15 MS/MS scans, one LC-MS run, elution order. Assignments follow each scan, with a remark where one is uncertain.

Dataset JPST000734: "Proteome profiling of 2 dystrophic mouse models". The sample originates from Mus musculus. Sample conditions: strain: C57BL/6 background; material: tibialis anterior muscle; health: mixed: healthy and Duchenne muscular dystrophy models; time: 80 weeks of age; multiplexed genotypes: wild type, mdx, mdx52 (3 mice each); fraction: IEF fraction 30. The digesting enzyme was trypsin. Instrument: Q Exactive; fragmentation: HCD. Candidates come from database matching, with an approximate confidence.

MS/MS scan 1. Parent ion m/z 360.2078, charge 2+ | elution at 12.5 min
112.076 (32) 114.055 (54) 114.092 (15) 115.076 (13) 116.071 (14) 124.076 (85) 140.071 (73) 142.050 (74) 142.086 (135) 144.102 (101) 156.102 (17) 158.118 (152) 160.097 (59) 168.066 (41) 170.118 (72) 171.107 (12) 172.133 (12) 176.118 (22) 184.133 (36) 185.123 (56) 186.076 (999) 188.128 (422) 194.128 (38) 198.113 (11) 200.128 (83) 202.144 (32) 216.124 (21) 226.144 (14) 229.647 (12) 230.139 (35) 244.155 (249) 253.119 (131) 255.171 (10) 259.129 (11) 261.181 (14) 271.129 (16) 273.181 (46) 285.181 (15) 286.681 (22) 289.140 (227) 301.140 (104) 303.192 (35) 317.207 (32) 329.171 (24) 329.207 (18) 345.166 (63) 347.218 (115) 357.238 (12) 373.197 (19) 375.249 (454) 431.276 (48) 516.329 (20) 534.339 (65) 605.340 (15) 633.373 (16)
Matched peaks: none
Shortlist: unidentified

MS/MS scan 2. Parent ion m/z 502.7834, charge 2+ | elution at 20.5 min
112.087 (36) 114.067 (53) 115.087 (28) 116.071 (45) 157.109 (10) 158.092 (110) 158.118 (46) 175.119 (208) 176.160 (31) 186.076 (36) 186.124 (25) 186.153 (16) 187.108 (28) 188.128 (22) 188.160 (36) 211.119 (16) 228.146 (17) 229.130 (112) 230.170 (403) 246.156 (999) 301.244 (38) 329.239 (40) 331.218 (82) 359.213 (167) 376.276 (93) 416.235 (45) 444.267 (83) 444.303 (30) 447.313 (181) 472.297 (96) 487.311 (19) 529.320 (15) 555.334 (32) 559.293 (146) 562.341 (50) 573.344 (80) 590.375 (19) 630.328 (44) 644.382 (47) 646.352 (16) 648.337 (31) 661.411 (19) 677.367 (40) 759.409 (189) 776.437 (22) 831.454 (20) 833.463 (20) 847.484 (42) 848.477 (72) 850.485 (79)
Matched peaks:
175.119: y1
246.156: y2
646.352: y6
359.213: b1
472.297: b2
573.344: b3
644.382: b4
759.409: b5
157.109: y1-H2O
158.092: y1-NH3
228.146: y2-H2O
229.130: y2-NH3
555.334: b3-H2O
331.218: a1
444.303: a2
112.087: R-NH3 immonium
230.170: whole tag
Shortlist: {"[TMT6plex]-ELTADAR": "fairly confident, 85%", "anything else": "doubtful, 15%"}
Monoisotopic mass: 1003.5501 Da | Error: +2.1 ppm | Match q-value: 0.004

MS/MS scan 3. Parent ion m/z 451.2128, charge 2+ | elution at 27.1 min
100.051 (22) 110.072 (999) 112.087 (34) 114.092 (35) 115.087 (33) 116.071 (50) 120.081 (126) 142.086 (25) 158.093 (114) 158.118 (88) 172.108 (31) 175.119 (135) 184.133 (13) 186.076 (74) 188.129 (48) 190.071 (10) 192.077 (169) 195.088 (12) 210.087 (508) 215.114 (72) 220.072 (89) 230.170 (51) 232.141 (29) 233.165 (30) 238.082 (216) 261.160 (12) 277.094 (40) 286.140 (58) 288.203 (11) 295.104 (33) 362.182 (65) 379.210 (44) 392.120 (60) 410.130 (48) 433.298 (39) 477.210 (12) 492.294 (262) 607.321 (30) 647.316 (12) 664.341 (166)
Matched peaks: none
Shortlist: no confident match

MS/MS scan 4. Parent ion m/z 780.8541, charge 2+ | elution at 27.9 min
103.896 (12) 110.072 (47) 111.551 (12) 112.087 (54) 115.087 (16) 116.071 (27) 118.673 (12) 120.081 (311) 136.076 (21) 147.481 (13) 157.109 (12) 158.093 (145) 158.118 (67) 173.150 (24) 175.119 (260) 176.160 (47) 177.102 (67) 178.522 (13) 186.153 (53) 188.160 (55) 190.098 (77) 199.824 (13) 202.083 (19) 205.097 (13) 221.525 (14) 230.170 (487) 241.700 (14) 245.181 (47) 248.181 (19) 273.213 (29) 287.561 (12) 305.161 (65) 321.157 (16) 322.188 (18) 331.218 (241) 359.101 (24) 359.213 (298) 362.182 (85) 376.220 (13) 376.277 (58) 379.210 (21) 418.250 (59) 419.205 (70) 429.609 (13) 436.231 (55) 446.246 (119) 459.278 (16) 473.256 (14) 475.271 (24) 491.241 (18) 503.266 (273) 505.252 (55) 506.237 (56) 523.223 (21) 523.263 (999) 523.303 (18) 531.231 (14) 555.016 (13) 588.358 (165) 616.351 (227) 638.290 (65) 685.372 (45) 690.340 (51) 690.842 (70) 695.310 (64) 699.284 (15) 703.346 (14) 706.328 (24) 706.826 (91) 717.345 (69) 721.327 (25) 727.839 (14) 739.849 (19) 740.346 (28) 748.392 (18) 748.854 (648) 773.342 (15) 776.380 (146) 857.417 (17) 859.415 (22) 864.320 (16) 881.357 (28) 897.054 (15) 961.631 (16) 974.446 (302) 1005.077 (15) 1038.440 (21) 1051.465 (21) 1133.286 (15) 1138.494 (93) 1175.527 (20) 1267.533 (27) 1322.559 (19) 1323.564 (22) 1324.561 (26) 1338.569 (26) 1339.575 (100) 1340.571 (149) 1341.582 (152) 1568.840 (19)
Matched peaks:
175.119: y1
322.188: y2
379.210: y3
436.231: y4
523.263: y5
638.290: y6
359.213: b1
446.246: b2
503.266: b3
616.351: b4
776.380: b5
1038.440: b7
157.109: y1-H2O
158.093: y1-NH3
305.161: y2-NH3
362.182: y3-NH3
419.205: y4-NH3
505.252: y5-H2O
506.237: y5-NH3
721.327: y7-CH4SO
881.357: y8-CH4SO
1051.465: y10-CH4SO
1138.494: y11-CH4SO
859.415: b6-CH4SO
974.446: b7-CH4SO
1175.527: b10-CH4SO
331.218: a1
418.250: a2
475.271: a3
588.358: a4
748.854: p-CH4SO++
177.102: GF-CO internal
202.083: SGG internal
205.097: GF internal
112.087: R-NH3 immonium
120.081: F immonium
230.170: whole tag
Shortlist: {"[TMT6plex]-ESGIC[Carbamidomethyl]M[Oxidation]DSGGFR": "confident, 99%"}
Monoisotopic mass: 1559.6911 Da | Error: +1.6 ppm | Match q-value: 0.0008

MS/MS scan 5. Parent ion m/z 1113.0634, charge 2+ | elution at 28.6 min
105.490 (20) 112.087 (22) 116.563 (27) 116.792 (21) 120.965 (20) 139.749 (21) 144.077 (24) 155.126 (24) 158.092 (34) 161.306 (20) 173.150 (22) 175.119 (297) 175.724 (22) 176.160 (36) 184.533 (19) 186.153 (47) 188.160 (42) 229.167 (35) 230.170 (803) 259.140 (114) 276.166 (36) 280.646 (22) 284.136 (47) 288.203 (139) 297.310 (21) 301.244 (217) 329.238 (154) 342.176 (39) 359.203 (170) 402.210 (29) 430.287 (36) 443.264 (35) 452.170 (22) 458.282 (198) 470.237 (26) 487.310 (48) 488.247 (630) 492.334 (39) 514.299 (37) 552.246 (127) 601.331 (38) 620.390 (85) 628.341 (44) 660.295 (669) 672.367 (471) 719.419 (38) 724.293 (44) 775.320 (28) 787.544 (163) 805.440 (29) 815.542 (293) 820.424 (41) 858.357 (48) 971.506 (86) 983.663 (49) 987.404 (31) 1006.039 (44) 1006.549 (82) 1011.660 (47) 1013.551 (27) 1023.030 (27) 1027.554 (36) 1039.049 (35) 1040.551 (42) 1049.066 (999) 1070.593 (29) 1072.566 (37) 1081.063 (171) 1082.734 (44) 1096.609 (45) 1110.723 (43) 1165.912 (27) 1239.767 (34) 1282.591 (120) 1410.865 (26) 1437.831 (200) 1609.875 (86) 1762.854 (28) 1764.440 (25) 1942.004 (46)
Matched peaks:
175.119: y1
276.166: y2
552.246: y4
724.293: y6
329.238: b1
458.282: b2
815.542: b3
1011.660: b5
1110.723: b6
1239.767: b7
620.390: b7++
158.092: y1-NH3
259.140: y2-NH3
359.203: y3-CH4SO
488.247: y4-CH4SO
660.295: y6-CH4SO
775.320: y7-CH4SO
1437.831: b9-CH4SO
1609.875: b11-CH4SO
301.244: a1
430.287: a2
787.544: a3
983.663: a5
1082.734: a6
1081.063: p-CH4SO++
112.087: R-NH3 immonium
230.170: whole tag
Shortlist: {"[TMT6plex]-VEK[TMT6plex]PVVEM[Oxidation]DGDEM[Oxidation]TR": "confident, 99%"}
Monoisotopic mass: 2224.1121 Da | Error: +0.1 ppm | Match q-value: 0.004

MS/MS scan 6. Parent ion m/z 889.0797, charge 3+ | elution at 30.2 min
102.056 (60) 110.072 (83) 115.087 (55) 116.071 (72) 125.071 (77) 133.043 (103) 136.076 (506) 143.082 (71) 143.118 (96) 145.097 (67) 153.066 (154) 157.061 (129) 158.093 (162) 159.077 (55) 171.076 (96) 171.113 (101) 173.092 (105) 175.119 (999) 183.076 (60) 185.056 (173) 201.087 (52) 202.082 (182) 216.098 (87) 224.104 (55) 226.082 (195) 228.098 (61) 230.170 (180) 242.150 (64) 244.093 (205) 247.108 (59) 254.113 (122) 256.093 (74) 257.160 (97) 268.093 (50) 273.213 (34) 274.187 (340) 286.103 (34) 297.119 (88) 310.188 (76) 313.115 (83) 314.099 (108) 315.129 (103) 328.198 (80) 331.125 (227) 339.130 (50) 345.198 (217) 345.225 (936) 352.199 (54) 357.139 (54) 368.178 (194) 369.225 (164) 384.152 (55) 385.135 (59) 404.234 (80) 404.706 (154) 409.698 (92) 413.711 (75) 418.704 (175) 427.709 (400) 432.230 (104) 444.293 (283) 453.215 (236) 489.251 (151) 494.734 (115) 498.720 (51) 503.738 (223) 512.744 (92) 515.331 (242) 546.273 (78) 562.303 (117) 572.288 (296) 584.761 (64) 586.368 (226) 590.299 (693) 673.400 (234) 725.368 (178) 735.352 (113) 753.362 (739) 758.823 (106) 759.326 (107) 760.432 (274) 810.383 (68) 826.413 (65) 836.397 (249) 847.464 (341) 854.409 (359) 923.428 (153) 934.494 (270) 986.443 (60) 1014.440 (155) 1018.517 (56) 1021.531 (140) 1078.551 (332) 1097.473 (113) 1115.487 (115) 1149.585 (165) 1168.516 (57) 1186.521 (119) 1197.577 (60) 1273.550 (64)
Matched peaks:
175.119: y1
274.187: y2
345.225: y3
444.293: y4
515.331: y5
586.368: y6
673.400: y7
760.432: y8
847.464: y9
934.494: y10
1021.531: y11
1078.551: y12
1149.585: y13
345.198: b1
432.230: b2
489.251: b3
590.299: b4
753.362: b5
854.409: b6
1014.440: b7
1115.487: b8
1186.521: b9
1273.550: b10
158.093: y1-NH3
257.160: y2-NH3
328.198: y3-NH3
572.288: b4-H2O
735.352: b5-H2O
836.397: b6-H2O
1097.473: b8-H2O
1168.516: b9-H2O
404.234: a2
562.303: a4
725.368: a5
826.413: a6
986.443: a7
115.087: AA-CO internal
143.082: AA internal
143.118: AV-CO internal
145.097: TA-CO internal
159.077: GT internal
171.113: AV internal
173.092: TA internal
183.076: EA-H2O internal
201.087: EA internal
202.082: SN internal
216.098: AGS internal
226.082: NE-H2O internal
242.150: AAV internal
244.093: NE internal
297.119: NEA-H2O internal
313.115: SNE-H2O internal
315.129: NEA internal
331.125: SNE internal
102.056: E immonium
133.043: C(cam) immonium
136.076: Y immonium
230.170: whole tag
Shortlist: {"[TMT6plex]-DSGTYTC[Carbamidomethyl]TASNEAGSSSSSAAVAVR": "confident, 99%"}
Monoisotopic mass: 2664.2136 Da | Error: +1.4 ppm | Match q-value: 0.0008

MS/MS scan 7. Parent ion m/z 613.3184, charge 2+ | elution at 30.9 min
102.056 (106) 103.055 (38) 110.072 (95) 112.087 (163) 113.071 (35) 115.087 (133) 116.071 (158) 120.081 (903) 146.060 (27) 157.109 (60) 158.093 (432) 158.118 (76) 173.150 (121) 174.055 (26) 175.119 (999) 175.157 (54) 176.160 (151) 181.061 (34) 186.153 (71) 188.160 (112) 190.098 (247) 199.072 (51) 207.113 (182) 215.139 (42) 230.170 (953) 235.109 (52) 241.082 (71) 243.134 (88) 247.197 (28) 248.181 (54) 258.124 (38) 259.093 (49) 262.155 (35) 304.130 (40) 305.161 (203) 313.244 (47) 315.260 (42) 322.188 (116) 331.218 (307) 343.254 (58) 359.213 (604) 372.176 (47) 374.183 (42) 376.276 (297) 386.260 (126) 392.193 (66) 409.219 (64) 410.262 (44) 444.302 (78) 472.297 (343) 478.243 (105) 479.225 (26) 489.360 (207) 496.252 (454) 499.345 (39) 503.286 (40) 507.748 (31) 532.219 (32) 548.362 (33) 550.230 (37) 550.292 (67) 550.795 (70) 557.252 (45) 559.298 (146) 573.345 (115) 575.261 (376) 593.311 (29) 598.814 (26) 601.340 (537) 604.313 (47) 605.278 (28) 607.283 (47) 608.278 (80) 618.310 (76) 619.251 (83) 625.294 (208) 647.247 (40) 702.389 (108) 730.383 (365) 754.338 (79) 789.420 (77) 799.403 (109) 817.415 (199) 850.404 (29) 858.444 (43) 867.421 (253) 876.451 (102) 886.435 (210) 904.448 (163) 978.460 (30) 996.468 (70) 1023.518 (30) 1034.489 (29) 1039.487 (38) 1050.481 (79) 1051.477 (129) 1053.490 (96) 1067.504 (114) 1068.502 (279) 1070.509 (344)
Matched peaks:
175.119: y1
322.188: y2
409.219: y3
496.252: y4
625.294: y5
754.338: y6
867.421: y7
359.213: b1
472.297: b2
601.340: b3
730.383: b4
817.415: b5
904.448: b6
157.109: y1-H2O
158.093: y1-NH3
305.161: y2-NH3
392.193: y3-NH3
478.243: y4-H2O
479.225: y4-NH3
607.283: y5-H2O
799.403: b5-H2O
886.435: b6-H2O
331.218: a1
444.302: a2
573.345: a3
702.389: a4
789.420: a5
876.451: a6
604.313: p-H2O++
207.113: SF-CO internal
215.139: LE-CO internal
235.109: SF internal
241.082: EE-H2O internal
243.134: LE internal
259.093: EE internal
372.176: LEE internal
102.056: E immonium
112.087: R-NH3 immonium
120.081: F immonium
230.170: whole tag
Shortlist: {"[TMT6plex]-ELEESSFR": "confident, 99%"}
Monoisotopic mass: 1224.6189 Da | Error: +2.7 ppm | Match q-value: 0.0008

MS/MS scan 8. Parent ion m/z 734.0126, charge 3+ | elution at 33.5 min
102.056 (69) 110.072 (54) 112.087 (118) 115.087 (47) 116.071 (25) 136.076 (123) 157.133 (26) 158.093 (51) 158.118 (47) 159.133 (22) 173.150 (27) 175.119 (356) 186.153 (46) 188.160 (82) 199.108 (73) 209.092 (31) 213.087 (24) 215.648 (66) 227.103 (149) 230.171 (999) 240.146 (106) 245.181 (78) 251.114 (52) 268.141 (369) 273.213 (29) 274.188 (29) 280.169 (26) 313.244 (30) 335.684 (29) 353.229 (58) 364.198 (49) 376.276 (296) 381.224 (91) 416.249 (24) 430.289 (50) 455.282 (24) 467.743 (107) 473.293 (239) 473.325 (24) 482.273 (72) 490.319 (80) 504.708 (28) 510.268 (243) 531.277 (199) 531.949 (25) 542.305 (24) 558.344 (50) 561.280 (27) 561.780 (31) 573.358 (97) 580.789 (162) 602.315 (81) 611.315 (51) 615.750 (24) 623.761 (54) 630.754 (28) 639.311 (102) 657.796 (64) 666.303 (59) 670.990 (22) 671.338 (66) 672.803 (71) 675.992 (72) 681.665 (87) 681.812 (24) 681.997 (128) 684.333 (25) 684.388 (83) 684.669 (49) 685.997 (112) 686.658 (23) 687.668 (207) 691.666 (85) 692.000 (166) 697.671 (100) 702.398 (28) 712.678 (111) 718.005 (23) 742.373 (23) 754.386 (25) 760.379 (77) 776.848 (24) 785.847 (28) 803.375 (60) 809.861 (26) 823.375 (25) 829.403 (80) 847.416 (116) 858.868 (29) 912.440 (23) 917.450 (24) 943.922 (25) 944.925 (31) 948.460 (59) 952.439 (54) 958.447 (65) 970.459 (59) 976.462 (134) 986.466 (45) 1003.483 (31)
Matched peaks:
175.119: y1
430.289: y3
215.648: y3++
280.169: y4++
416.249: b1
531.277: b2
602.315: b3
760.379: b5
847.416: b6
976.462: b7
158.093: y1-NH3
542.305: y4-NH3
335.684: y5-H2O++
671.338: b4-H2O
742.373: b5-H2O
829.403: b6-H2O
958.447: b7-H2O
948.460: a7
712.678: p-CH4SO+++
102.056: E immonium
112.087: R-NH3 immonium
136.076: Y immonium
230.171: whole tag
Shortlist: {"[TMT6plex]-WDASASEPEYM[Oxidation]EEVRR": "fairly confident, 90%"}
Monoisotopic mass: 2199.0105 Da | Error: +2.5 ppm | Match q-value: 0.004

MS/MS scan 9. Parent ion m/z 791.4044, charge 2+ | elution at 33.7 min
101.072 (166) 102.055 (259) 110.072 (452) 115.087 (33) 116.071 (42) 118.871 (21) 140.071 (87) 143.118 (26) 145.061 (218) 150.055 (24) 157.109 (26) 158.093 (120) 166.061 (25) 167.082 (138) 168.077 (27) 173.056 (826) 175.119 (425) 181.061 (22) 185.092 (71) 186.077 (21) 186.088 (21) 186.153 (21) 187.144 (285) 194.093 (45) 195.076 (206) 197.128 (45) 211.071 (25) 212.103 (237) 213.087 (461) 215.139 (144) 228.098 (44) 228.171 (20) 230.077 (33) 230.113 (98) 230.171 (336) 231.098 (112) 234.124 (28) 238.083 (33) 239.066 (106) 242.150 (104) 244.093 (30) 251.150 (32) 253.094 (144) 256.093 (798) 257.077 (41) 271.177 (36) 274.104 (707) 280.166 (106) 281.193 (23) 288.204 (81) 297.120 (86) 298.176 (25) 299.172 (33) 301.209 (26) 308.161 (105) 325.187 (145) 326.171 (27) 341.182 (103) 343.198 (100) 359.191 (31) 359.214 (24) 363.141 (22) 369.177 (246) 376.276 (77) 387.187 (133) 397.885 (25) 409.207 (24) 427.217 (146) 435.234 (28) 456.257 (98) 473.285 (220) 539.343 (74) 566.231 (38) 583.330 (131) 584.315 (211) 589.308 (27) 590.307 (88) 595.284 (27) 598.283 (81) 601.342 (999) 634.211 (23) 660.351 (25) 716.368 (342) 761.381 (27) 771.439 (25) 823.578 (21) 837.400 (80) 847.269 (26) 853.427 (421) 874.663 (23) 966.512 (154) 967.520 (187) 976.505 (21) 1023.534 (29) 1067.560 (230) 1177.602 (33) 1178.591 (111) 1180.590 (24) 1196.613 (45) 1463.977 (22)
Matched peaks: none
Shortlist: not identified

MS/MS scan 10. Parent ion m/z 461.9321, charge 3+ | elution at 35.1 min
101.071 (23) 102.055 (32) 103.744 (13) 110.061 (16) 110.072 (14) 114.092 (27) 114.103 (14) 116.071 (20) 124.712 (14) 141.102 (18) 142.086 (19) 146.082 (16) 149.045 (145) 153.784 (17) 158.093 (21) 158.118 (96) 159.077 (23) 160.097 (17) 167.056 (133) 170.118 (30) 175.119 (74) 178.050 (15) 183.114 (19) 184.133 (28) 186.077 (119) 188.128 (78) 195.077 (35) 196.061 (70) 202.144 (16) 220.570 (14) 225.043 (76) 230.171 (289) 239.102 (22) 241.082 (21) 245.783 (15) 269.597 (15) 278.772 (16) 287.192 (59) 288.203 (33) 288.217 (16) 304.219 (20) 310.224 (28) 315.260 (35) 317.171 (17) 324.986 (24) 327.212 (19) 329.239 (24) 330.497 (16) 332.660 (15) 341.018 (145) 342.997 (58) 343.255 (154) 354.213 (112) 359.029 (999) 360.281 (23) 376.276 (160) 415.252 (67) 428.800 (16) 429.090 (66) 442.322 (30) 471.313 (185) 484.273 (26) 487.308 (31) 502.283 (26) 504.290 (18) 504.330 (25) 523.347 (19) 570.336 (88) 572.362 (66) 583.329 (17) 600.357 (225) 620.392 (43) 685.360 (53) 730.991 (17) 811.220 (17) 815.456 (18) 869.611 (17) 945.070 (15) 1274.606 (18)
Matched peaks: none
Shortlist: no confident match

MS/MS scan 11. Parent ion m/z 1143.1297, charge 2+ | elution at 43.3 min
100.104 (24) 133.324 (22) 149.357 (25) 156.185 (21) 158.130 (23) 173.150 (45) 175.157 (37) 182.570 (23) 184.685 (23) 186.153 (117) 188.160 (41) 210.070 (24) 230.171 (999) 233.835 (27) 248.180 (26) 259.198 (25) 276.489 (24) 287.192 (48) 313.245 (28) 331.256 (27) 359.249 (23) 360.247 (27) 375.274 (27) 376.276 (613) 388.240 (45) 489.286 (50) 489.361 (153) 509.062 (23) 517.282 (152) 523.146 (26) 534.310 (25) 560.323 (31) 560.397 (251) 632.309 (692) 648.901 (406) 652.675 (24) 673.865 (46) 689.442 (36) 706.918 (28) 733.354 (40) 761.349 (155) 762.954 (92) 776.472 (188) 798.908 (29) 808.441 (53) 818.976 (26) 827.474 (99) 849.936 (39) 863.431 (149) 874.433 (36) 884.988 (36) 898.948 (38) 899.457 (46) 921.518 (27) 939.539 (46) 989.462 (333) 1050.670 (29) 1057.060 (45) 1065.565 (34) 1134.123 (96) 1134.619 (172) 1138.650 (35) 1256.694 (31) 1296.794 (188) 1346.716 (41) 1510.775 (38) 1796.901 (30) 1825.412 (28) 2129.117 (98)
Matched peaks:
376.276: y1
489.361: y2
560.397: y3
689.442: y4
776.472: y5
939.539: y6
1296.794: y7
648.901: y7++
762.954: y9++
827.474: y10++
884.988: y11++
287.192: b1
388.240: b2
517.282: b3
632.309: b4
761.349: b5
874.433: b6
989.462: b7
1346.716: b8
673.865: b8++
798.908: b10++
863.431: b11++
1796.901: b12
898.948: b12++
359.249: y1-NH3
921.518: y6-H2O
818.976: y10-NH3++
259.198: a1
360.247: a2
489.286: a3
733.354: a5
1134.123: p-H2O++
1134.619: p-NH3++
230.171: whole tag
899.457: b12++ isotope
Shortlist: {"[TMT6plex]-GTEDELDK[TMT6plex]YSEALK[TMT6plex]": "confident, 99%"}
Monoisotopic mass: 2284.2407 Da | Error: +1.8 ppm | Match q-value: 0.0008

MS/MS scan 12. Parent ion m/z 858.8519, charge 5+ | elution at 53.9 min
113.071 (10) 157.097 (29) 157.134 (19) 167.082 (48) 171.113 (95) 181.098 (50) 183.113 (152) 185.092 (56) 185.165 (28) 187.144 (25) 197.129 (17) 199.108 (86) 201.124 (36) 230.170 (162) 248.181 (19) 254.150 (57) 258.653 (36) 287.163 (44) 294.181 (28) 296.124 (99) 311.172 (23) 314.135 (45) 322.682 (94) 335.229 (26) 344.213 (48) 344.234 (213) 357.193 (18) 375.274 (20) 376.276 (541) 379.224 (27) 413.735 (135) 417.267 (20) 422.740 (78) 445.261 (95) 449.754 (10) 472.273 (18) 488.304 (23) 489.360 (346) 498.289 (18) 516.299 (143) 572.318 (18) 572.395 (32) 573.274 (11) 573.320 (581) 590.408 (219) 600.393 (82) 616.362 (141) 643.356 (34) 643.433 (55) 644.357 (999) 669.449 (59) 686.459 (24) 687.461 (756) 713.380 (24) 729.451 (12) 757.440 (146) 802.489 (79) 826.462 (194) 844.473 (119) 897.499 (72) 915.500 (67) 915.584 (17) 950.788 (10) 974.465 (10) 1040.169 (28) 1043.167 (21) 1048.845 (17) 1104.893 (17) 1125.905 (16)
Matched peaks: none
Shortlist: no peptide assigned

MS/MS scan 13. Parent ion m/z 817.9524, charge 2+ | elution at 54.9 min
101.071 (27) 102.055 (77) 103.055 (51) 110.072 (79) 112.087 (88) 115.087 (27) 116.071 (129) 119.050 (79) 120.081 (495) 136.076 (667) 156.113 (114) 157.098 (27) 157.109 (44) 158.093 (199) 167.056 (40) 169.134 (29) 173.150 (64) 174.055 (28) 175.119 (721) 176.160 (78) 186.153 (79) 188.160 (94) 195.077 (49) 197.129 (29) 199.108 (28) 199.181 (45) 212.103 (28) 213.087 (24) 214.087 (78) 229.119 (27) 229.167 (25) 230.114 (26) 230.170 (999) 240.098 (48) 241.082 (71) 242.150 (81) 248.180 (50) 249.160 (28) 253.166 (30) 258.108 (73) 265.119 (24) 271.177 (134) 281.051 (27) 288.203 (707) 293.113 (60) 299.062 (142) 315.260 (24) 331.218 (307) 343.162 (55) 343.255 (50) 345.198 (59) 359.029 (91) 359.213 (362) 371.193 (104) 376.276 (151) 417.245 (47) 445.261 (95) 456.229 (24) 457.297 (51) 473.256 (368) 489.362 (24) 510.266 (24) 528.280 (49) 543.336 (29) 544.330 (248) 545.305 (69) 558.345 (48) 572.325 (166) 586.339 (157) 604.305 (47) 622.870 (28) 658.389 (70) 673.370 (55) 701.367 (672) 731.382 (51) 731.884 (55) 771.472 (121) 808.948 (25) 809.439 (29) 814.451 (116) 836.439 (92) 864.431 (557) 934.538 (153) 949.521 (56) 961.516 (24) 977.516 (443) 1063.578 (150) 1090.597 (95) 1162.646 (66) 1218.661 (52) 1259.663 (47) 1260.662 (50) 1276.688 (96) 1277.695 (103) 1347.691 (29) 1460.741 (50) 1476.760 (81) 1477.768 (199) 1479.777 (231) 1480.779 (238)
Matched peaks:
175.119: y1
288.203: y2
417.245: y3
545.305: y4
658.389: y5
771.472: y6
934.538: y7
1063.578: y8
1162.646: y9
1276.688: y10
359.213: b1
473.256: b2
572.325: b3
701.367: b4
864.431: b5
977.516: b6
1090.597: b7
1218.661: b8
1347.691: b9
157.109: y1-H2O
158.093: y1-NH3
271.177: y2-NH3
528.280: y4-NH3
1259.663: y10-NH3
456.229: b2-NH3
331.218: a1
445.261: a2
544.330: a3
673.370: a4
836.439: a5
949.521: a6
808.948: p-H2O++
809.439: p-NH3++
229.119: VE internal
230.114: QE-CO internal
240.098: QE-H2O internal
242.150: IQ internal
258.108: QE internal
265.119: EY-CO internal
293.113: EY internal
343.162: NVE internal
371.193: IQE internal
101.071: Q immonium
102.055: E immonium
112.087: R-NH3 immonium
136.076: Y immonium
230.170: whole tag
1260.662: y10-NH3 isotope
1277.695: y10 isotope
Shortlist: {"[TMT6plex]-ENVEYLIQELR": "confident, 99%"}
Monoisotopic mass: 1633.8878 Da | Error: +1.5 ppm | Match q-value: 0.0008

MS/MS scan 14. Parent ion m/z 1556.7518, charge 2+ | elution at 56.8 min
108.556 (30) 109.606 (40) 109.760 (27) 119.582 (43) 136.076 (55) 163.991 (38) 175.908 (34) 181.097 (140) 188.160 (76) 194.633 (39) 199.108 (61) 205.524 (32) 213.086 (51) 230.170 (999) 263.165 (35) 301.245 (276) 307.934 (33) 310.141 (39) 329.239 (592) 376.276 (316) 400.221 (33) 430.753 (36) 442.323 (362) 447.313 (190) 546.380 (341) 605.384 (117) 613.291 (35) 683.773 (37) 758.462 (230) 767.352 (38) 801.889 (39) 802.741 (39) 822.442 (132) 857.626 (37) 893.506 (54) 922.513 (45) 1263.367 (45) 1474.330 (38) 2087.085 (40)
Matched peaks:
376.276: y1
447.313: y2
546.380: y3
758.462: y5
329.239: b1
442.323: b2
605.384: b3
822.442: b5
301.245: a1
181.097: PT-H2O internal
199.108: PT internal
213.086: PD internal
136.076: Y immonium
230.170: whole tag
Shortlist: {"[TMT6plex]-VLYC[Carbamidomethyl]GVC[Carbamidomethyl]SLPTEYC[Carbamidomethyl]EYMPDVAK[TMT6plex]": "fairly confident, 90%"}
Monoisotopic mass: 3111.4831 Da | Error: +1.9 ppm | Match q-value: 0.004

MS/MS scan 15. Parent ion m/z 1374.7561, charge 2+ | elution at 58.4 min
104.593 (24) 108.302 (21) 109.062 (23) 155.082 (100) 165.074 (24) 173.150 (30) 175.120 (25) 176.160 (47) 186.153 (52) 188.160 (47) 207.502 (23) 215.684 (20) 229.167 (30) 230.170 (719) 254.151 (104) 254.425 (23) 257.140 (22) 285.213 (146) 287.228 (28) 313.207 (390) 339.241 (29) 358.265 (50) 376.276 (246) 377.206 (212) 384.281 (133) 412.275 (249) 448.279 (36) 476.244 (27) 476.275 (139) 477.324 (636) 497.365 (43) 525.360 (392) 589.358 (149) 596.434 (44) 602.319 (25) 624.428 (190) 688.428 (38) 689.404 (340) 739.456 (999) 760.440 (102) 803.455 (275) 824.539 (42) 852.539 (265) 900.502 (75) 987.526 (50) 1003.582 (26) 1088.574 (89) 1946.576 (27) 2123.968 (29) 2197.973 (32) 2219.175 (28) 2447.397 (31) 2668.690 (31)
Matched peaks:
376.276: y1
477.324: y2
689.404: y4
760.440: y5
377.206: b1
476.275: b2
589.358: b3
688.428: b4
803.455: b5
358.265: y1-H2O
900.502: y7-CH4SO
987.526: y8-CH4SO
1088.574: y9-CH4SO
412.275: b2-CH4SO
525.360: b3-CH4SO
624.428: b4-CH4SO
739.456: b5-CH4SO
852.539: b6-CH4SO
448.279: a2
254.151: PGV internal
230.170: whole tag
Shortlist: {"[TMT6plex]-M[Oxidation]VLVDLPGVINTVTSGM[Oxidation]APDTK[TMT6plex]": "fairly confident, 90%"}
Monoisotopic mass: 2747.4855 Da | Error: +4.4 ppm | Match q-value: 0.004